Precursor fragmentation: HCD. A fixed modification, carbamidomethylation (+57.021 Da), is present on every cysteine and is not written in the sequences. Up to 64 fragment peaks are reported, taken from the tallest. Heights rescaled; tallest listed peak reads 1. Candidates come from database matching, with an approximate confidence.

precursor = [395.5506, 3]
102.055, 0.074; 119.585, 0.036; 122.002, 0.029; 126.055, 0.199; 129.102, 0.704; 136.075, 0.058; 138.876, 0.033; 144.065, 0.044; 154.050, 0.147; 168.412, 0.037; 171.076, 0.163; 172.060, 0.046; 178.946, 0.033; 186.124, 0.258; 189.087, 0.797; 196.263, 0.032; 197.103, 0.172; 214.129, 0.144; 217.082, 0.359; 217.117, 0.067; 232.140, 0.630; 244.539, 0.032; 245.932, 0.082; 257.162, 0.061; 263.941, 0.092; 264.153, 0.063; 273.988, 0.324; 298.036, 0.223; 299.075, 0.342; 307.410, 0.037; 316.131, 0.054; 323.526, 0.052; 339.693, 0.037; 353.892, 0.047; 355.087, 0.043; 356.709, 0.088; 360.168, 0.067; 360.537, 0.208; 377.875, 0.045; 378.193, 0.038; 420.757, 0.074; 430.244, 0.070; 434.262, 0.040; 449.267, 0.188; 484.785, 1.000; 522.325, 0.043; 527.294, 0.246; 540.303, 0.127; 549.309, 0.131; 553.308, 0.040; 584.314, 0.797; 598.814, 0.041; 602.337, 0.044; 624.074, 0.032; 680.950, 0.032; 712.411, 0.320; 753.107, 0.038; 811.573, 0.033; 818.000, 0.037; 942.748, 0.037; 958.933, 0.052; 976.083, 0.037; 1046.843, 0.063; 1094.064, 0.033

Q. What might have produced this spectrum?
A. {"SEAGKKGPGRPT": "very high, 99%"}

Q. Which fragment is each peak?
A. 102.06 y1-18 | 186.12 int. GK | 189.09 a2 | 214.13 int. GR | 217.08 b2 | 217.12 y2 | 257.16 int. AGK | 264.15 y5^2+ | 323.53 y10^3+ | 356.71 y7^2+ | 420.76 y8^2+ | 430.24 y4 | 449.27 y9^2+ | 484.79 y10^2+ | 527.29 y5 | 540.30 y11-18^2+ | 549.31 y11^2+ | 584.31 y6 | 712.41 y7